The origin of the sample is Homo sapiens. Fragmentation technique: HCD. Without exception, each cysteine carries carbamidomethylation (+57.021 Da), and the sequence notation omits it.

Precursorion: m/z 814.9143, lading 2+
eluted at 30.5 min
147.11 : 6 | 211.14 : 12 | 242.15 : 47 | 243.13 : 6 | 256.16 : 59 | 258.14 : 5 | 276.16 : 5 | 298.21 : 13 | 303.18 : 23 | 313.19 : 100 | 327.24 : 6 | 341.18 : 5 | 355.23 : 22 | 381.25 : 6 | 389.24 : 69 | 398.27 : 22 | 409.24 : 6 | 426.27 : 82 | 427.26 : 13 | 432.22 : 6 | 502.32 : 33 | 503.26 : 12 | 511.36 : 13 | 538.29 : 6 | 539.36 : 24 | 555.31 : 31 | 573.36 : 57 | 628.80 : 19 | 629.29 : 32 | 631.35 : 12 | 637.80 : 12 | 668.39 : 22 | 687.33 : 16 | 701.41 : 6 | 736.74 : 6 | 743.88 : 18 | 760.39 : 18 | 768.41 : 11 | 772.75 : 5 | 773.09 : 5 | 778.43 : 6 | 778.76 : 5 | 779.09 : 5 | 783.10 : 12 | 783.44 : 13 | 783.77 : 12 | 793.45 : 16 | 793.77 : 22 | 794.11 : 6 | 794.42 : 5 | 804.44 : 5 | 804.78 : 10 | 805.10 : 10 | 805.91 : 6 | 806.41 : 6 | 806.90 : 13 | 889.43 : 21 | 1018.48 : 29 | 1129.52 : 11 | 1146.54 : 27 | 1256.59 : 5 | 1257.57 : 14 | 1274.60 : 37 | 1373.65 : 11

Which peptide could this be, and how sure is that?
1) AALVQQEEEKAEQR, probability 99%

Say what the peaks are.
[(303.18, "y2 +QR"), (432.22, "y3 +E"), (503.26, "y4 +A"), (631.35, "y5 +K"), (760.39, "y6 +E"), (889.43, "y7 +E"), (1018.48, "y8 +E"), (1146.54, "y9 +Q"), (1274.60, "y10 +Q"), (637.80, "y10++"), (1373.65, "y11 +V"), (687.33, "y11++"), (743.88, "y12++ +L"), (256.16, "b3 +AAL"), (355.23, "b4 +V"), (1129.52, "y9-NH3"), (1256.59, "y10-H2O"), (1257.57, "y10-NH3"), (628.80, "y10-H2O++"), (629.29, "y10-NH3++"), (327.24, "a4"), (805.91, "prec-H2O++"), (806.41, "prec-NH3++")]